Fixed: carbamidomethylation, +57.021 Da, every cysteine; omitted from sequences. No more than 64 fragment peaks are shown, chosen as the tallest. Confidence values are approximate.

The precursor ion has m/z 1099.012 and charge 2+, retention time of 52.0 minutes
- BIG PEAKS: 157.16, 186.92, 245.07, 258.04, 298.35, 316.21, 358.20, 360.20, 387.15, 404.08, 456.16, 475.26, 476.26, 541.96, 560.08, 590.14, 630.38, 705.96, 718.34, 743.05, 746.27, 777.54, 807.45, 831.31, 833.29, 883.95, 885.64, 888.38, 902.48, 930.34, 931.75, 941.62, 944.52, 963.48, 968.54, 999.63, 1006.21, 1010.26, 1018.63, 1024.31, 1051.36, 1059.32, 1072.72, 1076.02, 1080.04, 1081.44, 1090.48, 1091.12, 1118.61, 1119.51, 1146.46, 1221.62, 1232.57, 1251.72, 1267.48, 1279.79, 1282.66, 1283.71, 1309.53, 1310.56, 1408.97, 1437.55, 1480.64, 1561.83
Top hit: [Formyl]-GTEDELDKYSEALKDAQEK
Certainty: 0.70
Other contenders: GT[Formyl]EDELDKYSEALKDAQEK (confidence 0.10); none of these (confidence 0.20)
The doubt is over which residue is modified.
Observed mass: 2196.009 Da
Assigned peaks, assuming the first: {"y3 +QEK": 404.08, "y4 +A": 475.26, "y5 +D": 590.14, "y6 +K": 718.34, "y7 +L": 831.31, "y8 +A": 902.48, "y10 +SE": 1118.61, "y15^2": 883.95, "y16^2 +D": 941.62, "y17^2 +E": 1006.21, "b2 +[Formyl]-GT": 186.92, "b3 +E": 316.21, "b5 +DE": 560.08, "b5-H2O": 541.96, "a11": 1267.48, "y10+i": 1119.51}

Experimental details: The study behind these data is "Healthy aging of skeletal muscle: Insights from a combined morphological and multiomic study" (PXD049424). Species sampled: Homo sapiens. The sample: material: skeletal muscle biopsy; clinical group: healthy (no neuromuscular disorder); extract: whole tissue protein lysate, tryptic digest. Protease used: trypsin. The mass spectrometer used was Orbitrap Fusion Lumos, with HCD as the fragmentation method. Low-resolution MS/MS; allow 0.5 m/z on fragment masses.